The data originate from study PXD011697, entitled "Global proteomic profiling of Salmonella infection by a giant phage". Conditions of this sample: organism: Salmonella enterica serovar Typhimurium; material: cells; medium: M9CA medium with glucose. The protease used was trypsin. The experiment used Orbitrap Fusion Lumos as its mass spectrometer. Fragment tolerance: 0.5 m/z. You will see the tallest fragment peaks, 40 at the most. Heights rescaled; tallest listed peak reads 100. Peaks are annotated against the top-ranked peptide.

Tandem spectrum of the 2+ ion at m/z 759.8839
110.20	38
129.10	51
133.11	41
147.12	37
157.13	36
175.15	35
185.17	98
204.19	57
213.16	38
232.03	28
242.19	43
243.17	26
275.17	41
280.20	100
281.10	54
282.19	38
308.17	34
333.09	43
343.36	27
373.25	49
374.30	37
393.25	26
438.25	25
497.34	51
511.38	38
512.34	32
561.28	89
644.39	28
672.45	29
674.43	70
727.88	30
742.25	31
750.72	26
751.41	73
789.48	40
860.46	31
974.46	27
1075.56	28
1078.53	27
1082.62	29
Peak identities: 147.12 y1, 393.25 y3, 561.28 y5, 674.43 y6, 789.48 y7, 860.46 y8, 974.46 y9, 1075.56 y10, 213.16 b2, 373.25 b3, 129.10 y1-H2O, 185.17 a2, 750.72 parent-H2O++
Putative peptide: LVC(cam)ATNADLPAM(ox)VK (secure, 99%)
PTMs: carbamidomethylation on C3 and oxidation on M12
Formula: C64H111N17O21S2
Neutral mass: 1517.753 Da
Stretches of unproven order: L1-V2, P10-A11, M12-V13